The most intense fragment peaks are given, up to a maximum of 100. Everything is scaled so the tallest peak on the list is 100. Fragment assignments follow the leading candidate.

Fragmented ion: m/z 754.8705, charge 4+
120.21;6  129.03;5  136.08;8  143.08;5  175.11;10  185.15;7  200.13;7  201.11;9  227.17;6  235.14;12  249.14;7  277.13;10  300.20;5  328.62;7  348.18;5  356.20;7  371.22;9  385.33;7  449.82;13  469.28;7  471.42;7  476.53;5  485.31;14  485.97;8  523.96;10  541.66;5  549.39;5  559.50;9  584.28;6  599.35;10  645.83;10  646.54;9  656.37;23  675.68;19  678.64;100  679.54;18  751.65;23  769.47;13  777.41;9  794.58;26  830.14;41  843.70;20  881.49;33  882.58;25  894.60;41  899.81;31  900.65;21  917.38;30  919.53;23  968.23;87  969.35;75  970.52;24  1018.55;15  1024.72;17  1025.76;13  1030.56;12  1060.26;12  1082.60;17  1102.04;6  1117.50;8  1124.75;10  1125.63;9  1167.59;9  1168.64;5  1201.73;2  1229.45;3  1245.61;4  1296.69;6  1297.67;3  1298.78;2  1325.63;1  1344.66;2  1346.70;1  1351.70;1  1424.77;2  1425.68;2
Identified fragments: 175.11 y1 +R, 917.38 y7, 1030.56 y8 +I, 1167.59 y9 +H, 584.28 y9++, 1296.69 y10 +E, 1424.77 y11 +Q, 794.58 y12++ +Y, 830.14 y13++ +A, 894.60 y14++ +E, 968.23 y15++ +F, 645.83 y15+++, 1024.72 y16++ +I, 1060.26 y17++ +A, 1124.75 y18++ +E, 143.08 b2++ +RQ, 471.42 b3 +W, 599.35 b4 +Q, 300.20 b4++, 656.37 b5 +G, 328.62 b5++, 769.47 b6 +I, 385.33 b6++, 449.82 b7++ +E, 485.31 b8++ +A, 1082.60 b9 +I, 881.49 b7-NH3, 120.21 F immonium, 136.08 Y immonium, 1168.64 y9 isotope, 1297.67 y10 isotope, 1425.68 y11 isotope
Sequence: RQWQGIEAIFEAYQEHIEEQNLER (0.99)
Chemical formula: C133H198N38O43; Bond coverage: 17 of 23; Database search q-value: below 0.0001; Protein match: Genetic suppressor element 1 (Gse1, Q3U3C9); Position in protein: 1117-1140; Protein's organism: Mus musculus

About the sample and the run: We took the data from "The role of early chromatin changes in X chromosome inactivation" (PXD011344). The sample comes from Mus musculus. Conditions of this sample: strain: TX1072 female embryonic stem cell line or derived clone; material: embryonic stem cell nuclear extract; extract: anti-FLAG immunoprecipitation, on-bead digest. The proteins underwent trypsin digestion. How were the spectra acquired? On Orbitrap Fusion, using HCD. Expect fragment mass errors of up to 0.5 m/z.